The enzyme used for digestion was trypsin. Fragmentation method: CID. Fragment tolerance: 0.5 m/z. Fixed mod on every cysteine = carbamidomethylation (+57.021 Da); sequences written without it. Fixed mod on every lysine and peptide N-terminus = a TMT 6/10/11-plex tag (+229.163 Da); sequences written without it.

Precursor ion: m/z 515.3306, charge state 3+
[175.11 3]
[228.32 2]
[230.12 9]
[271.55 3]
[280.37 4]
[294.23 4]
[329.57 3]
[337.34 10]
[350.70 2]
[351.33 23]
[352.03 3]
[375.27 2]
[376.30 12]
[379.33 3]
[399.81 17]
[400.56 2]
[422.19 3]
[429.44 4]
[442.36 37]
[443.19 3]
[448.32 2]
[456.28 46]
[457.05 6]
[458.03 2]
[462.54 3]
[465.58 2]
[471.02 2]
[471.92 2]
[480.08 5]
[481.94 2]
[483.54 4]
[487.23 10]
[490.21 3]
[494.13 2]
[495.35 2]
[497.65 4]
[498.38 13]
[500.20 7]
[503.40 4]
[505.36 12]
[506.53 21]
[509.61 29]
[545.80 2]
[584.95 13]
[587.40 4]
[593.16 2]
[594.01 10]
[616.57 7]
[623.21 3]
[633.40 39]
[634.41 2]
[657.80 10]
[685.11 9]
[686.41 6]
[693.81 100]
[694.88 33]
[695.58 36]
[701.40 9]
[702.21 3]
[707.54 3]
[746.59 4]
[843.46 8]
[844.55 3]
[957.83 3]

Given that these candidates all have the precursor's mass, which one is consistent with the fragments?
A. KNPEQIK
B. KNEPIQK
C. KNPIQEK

KNPIQEK, labeled C. Compare the matched b and y ions: 11 for A, 9 for B and 14 for C.

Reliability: 99%
Fragment annotation:
294.23  b1 2+
351.33  b2 2+
376.30  y1
399.81  b3 2+
422.19  y5 2+
456.28  b4 2+
505.36  y2
509.61  precursor-H2O 3+
584.95  b6 2+
587.40  b1
633.40  y3
634.41  y3 M+1
701.40  b2
702.21  b2 M+1
746.59  y4
843.46  y5
844.55  y5 M+1